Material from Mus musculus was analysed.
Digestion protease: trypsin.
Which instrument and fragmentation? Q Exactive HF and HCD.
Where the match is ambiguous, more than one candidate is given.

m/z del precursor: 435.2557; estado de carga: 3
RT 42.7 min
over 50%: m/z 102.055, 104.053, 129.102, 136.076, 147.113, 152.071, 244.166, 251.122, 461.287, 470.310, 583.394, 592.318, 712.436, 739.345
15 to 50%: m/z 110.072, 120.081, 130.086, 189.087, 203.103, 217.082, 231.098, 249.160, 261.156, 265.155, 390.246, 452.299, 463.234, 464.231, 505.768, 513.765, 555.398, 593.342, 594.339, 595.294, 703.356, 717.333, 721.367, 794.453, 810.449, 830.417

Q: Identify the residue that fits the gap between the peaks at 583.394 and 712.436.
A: The gap equals 129.042 and corresponds to glutamate (E), which has a residue mass of 129.043.

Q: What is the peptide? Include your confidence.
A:
- RILSLEMASRK [confident]

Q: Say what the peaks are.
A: 102.055: imm(E) | 104.053: imm(M) | 129.102: y1-H2O | 130.086: y1-NH3 | 147.113: y1 | 390.246: y3 | 452.299: b4-H2O | 461.287: y4 | 470.310: b4 | 555.398: a5 | 583.394: b5 | 703.356: y6-H2O | 712.436: b6 | 721.367: y6

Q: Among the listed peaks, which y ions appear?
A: y1, y3, y4 and y6.

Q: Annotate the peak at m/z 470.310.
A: The signal at m/z 470.310 corresponds to b4, namely the first 4 residues (RILS), charge 1+.

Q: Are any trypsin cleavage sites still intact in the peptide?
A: The enzyme failed to cut after R1 and R10, giving a count of 2.